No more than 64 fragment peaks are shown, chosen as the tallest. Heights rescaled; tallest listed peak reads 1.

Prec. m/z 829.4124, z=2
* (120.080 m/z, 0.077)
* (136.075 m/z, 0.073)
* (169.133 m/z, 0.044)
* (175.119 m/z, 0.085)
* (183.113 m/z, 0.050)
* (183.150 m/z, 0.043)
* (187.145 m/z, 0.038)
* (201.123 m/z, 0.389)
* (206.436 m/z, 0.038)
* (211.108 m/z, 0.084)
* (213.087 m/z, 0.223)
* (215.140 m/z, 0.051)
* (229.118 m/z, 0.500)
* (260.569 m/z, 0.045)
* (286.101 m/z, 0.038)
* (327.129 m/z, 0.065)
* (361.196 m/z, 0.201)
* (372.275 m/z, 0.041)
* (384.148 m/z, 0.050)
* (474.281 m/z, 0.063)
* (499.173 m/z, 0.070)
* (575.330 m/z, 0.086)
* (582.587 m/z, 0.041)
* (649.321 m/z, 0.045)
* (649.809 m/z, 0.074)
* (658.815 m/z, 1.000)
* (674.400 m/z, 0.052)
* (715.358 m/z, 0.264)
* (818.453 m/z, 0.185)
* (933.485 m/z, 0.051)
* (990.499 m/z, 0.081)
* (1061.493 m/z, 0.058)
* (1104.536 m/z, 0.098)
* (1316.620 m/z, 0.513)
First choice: EVLPDNGDGSVTIWR (firm, 99%)
Modifications: none
Cleavages seen: 11 of 14
From protein: HP domain-containing protein (TRIADDRAFT_29447, B3S5C6)
Ion assignments:
* (120.080 m/z, 0.077) none
* (136.075 m/z, 0.073) none
* (169.133 m/z, 0.044) none
* (175.119 m/z, 0.085) y1
* (183.113 m/z, 0.050) none
* (183.150 m/z, 0.043) none
* (187.145 m/z, 0.038) int(TI-CO)
* (201.123 m/z, 0.389) a2
* (206.436 m/z, 0.038) none
* (211.108 m/z, 0.084) b2-H2O
* (213.087 m/z, 0.223) int(PD)
* (215.140 m/z, 0.051) int(TI)
* (229.118 m/z, 0.500) b2
* (260.569 m/z, 0.045) none
* (286.101 m/z, 0.038) none
* (327.129 m/z, 0.065) int(PDN)
* (361.196 m/z, 0.201) y2
* (372.275 m/z, 0.041) none
* (384.148 m/z, 0.050) int(PDNG)
* (474.281 m/z, 0.063) y3
* (499.173 m/z, 0.070) none
* (575.330 m/z, 0.086) y4
* (582.587 m/z, 0.041) none
* (649.321 m/z, 0.045) none
* (649.809 m/z, 0.074) y12-H2O++
* (658.815 m/z, 1.000) y12++
* (674.400 m/z, 0.052) y5
* (715.358 m/z, 0.264) y13++
* (818.453 m/z, 0.185) y7
* (933.485 m/z, 0.051) y8
* (990.499 m/z, 0.081) y9
* (1061.493 m/z, 0.058) none
* (1104.536 m/z, 0.098) y10
* (1316.620 m/z, 0.513) y12

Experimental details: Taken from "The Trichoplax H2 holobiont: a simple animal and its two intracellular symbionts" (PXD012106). Sample from Trichoplax sp. H2. Sample conditions: material: whole animals. The peptides come from proteins digested with trypsin. Instrument: Q Exactive; fragmentation: HCD.